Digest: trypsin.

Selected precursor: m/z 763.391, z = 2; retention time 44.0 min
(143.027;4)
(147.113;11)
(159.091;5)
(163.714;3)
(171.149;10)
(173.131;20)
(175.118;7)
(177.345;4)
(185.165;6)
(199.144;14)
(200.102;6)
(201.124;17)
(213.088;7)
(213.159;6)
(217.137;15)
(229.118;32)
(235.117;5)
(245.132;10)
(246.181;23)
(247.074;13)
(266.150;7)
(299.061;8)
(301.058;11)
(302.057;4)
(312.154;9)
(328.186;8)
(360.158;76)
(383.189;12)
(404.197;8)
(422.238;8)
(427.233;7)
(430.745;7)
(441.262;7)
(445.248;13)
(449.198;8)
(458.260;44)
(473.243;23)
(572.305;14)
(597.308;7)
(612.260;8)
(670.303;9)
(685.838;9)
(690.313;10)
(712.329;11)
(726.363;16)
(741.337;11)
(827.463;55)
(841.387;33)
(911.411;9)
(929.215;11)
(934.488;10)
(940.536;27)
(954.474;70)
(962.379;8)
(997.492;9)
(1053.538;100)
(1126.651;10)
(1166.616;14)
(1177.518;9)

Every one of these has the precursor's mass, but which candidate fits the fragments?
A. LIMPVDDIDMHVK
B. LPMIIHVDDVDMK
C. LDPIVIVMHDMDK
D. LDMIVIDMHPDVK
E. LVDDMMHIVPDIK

Option D, LDMIVIDMHPDVK. The b and y ion matches total 2 for A, 1 for B, 2 for C, 12 for D and 3 for E.

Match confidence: 99%
Explained peaks: y1 147.113 | y2 246.181 | y4 458.260 | y6 726.363 | y7 841.387 | y8 954.474 | y9 1053.538 | y10 1166.616 | b2 229.118 | b3 360.158 | b4 473.243 | b5 572.305 | a2 201.124 | a4 445.248 | internal IV-CO 185.165 | internal PD 213.088 | internal IV 213.159 | internal MI-CO 217.137 | internal HP 235.117 | internal MI 245.132 | internal DM 247.074 | internal PDV 312.154 | internal VID 328.186